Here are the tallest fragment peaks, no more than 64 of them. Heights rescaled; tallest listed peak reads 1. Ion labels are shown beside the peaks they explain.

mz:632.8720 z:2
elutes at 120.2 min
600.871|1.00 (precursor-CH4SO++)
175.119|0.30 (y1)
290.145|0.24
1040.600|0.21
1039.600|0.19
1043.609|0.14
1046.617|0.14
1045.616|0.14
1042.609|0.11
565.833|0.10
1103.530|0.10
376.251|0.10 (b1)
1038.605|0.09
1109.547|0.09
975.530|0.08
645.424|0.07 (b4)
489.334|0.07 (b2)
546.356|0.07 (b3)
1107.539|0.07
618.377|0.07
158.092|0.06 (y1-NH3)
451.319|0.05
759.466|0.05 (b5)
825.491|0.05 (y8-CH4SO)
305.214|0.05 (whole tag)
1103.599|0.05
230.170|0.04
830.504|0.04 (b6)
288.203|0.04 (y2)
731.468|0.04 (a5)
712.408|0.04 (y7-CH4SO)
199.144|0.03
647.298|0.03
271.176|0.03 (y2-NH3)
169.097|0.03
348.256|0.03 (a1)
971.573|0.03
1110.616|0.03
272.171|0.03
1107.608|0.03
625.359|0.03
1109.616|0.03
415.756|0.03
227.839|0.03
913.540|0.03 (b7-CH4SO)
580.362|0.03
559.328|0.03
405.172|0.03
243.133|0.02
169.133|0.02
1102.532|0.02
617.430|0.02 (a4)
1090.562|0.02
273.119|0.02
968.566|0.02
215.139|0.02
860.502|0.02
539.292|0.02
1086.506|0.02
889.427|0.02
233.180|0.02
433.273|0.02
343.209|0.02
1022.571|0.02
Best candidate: (+304.21)-ALGVNAM(+15.99)LR
P(correct): 0.99
Modified residues: a TMTpro tag on the N-terminus and oxidation on M7
Calculated mass: 1263.7294 Da
Precursor mass error: +0.1 ppm
Taxon: Homo sapiens
Observed mass: 1263.729 Da

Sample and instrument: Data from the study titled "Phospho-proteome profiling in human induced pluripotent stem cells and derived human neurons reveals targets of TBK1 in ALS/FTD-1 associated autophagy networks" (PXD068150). Organism of origin: Homo sapiens. Conditions of this sample: method: TMTpro 18-plex, Orbitrap HCD MS2. Digestion of the proteins employed trypsin. MS/MS fragmentation: HCD.